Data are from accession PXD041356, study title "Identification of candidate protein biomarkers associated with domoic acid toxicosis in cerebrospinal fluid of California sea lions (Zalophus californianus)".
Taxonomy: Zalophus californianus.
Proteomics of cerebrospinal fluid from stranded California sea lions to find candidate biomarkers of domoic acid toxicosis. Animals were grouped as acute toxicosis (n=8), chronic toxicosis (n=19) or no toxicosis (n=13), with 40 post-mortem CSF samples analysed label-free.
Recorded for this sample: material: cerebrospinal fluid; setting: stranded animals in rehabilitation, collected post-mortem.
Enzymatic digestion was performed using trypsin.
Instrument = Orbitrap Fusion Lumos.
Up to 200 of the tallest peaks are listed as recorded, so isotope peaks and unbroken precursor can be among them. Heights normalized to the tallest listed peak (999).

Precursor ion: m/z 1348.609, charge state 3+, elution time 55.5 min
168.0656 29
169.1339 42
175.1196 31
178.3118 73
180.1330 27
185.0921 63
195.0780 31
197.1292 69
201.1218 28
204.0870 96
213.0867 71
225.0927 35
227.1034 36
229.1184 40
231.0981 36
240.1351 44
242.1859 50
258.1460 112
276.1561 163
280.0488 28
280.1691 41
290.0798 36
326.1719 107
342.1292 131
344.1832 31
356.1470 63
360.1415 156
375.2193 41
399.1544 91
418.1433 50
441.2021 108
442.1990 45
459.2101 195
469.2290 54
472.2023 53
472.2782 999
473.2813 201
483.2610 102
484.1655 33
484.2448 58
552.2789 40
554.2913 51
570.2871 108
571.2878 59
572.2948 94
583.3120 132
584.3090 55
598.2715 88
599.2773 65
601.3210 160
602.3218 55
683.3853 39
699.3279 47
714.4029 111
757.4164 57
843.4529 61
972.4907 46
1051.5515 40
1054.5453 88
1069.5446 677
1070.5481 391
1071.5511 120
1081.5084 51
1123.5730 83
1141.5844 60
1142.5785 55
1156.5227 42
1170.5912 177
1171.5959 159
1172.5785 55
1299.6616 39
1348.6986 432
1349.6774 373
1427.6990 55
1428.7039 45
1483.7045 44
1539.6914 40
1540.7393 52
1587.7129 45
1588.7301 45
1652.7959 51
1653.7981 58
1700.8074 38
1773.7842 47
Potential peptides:
#1 ETEVIKGPAESPDEGITTTEGEGEC[Carbamidomethyl]EQTPEELEPVEK (high, 90%)
Modified residues: carbamidomethylation on C25
Elemental formula: C168H267N41O72S
Backbone bonds with an ion: 19 of 36
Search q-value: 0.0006
Taxon: Zalophus californianus
Measured neutral mass: 4042.805 Da
Residues the ladder does not order: E1-T2, K6-G7, P8-E10, P12-I16, T17-E22, G23-E24, E26-Q27, P34-V35, E36-K37
Peaks accounted for: 169.1339: PV-CO internal, 185.0921: SP internal, 197.1292: PV internal, 201.1218: EV-CO internal, 213.0867: b2-H2O, 227.1034: PE internal, 229.1184: EV internal, 231.0981: b2, 242.1859: IK internal, 258.1460: y2-H2O, 276.1561: y2, 290.0798: EC[Carbamidomethyl] internal, 326.1719: EPV internal, 342.1292: b3-H2O, 356.1470: PEE internal, 360.1415: b3, 399.1544: PDEG internal, 418.1433: C[Carbamidomethyl]EQ internal, 441.2021: b4-H2O, 459.2101: b4, 469.2290: PEEL internal, 472.2782: y4, 473.2813: y4 13C, 572.2948: b5, 583.3120: y5-H2O, 598.2715: PEELE internal, 599.2773: PEELE internal 13C, 601.3210: y5, 602.3218: y5 13C, 714.4029: y6, 757.4164: b7, 843.4529: y7, 972.4907: y8, 1054.5453: b10, 1069.5446: y9, 1070.5481: y9 13C, 1071.5511: y9 13C2, 1123.5730: b11-H2O, 1141.5844: b11, 1142.5785: b11 13C, 1170.5912: y10, 1171.5959: y10 13C, 1427.6990: y12, 1428.7039: y12 13C, 1587.7129: y13, 1652.7959: b16, 1653.7981: b16 13C, 1773.7842: y15